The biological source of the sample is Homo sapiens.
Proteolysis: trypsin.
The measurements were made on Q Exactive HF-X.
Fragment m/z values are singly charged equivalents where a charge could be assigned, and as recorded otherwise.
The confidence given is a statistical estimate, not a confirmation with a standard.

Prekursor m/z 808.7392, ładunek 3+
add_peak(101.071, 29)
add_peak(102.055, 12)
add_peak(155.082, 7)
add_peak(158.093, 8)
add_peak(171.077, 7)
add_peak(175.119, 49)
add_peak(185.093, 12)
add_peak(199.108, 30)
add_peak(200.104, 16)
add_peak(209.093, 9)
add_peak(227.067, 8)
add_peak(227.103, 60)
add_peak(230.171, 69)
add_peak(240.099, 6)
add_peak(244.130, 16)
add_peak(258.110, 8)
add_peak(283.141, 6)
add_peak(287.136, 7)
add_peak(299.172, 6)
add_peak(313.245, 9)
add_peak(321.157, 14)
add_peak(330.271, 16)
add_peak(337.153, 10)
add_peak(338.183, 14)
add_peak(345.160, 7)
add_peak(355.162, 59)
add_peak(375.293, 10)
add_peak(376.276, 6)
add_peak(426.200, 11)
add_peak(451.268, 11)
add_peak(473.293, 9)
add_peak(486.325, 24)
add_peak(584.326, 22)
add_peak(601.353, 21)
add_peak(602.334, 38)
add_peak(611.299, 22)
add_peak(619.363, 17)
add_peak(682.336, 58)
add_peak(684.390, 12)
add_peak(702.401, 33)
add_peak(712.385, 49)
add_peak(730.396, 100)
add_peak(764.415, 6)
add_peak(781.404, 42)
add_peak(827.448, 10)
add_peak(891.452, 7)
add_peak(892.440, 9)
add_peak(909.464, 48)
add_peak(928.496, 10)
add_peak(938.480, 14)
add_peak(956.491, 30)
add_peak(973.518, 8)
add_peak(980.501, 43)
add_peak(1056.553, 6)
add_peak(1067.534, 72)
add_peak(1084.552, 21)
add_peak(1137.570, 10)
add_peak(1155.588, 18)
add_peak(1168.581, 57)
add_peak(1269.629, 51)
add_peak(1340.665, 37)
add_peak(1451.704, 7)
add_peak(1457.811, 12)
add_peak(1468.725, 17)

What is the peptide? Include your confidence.
1. EDK(tmt)QPEQATTSAQVAC(cam)LYR	secure

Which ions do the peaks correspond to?
Imm-Q: 101.071
a1: 102.055
y1-NH3: 158.093
y1: 175.119
int PE-CO: 199.108
int QA: 200.104
int PE-H2O: 209.093
b2-H2O: 227.067
int PE: 227.103
whole tag: 230.171
int EQ-H2O: 240.099
int EQ: 258.110
int SAQ: 287.136
int AQV: 299.172
y2-NH3: 321.157
int QPE-H2O: 337.153
y2: 338.183
int AC(cam)L: 345.160
int QPE: 355.162
int PEQA: 426.200
y3: 451.268
int DK(tmt): 473.293
int K(tmt)Q: 486.325
b3-H2O: 584.326
int DK(tmt)Q: 601.353
b3: 602.334
y4: 611.299
y5: 682.336
a4: 702.401
b4-H2O: 712.385
b4: 730.396
y6: 781.404
b5: 827.448
y7-NH3: 892.440
y7: 909.464
a6: 928.496
b6-H2O: 938.480
b6: 956.491
y8: 980.501
a7: 1056.553
y9: 1067.534
b7: 1084.552
b8-H2O: 1137.570
b8: 1155.588
y10: 1168.581
y11: 1269.629
y12: 1340.665
y13-NH3: 1451.704
y13: 1468.725

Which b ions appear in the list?
b3, b4, b5, b6, b7 and b8.